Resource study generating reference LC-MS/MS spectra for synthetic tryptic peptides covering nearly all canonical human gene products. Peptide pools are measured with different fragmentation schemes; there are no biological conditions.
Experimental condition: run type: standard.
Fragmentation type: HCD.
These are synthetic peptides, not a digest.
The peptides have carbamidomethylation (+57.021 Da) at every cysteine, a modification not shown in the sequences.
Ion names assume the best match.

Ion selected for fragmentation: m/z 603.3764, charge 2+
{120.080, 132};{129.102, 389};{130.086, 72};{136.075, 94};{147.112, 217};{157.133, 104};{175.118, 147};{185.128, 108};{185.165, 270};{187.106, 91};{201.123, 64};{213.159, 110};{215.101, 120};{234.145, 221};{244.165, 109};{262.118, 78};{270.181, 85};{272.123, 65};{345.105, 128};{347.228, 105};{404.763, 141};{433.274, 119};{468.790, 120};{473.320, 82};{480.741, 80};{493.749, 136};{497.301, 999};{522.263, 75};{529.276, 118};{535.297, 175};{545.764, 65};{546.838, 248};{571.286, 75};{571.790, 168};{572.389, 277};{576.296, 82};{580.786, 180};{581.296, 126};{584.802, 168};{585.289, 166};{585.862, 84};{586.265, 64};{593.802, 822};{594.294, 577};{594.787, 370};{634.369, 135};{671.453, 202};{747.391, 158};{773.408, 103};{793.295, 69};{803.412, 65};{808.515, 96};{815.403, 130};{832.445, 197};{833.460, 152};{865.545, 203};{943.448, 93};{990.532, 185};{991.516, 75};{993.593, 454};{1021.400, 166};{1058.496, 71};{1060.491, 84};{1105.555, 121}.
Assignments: y1 = 175.118, y4 = 473.320, y5 = 572.389, y6 = 671.453, y7 = 808.515, y7 2+ = 404.763, y8 = 865.545, y8 2+ = 433.274, y9 2+ = 468.790, y10 = 993.593, y10 2+ = 497.301, y11 2+ = 546.838, b2 = 213.159, b3 = 270.181, b6 = 535.297, b7 = 634.369, a2 = 185.165
Likeliest peptide: LVGAGHVVAKVR
Certainty: 99%
Runners-up: none found
Formula: C54H96N18O13
Monoisotopic mass: 1204.7404 Da
Precursor mass error: -1.8 ppm
Order not shown by the fragments: A9-V11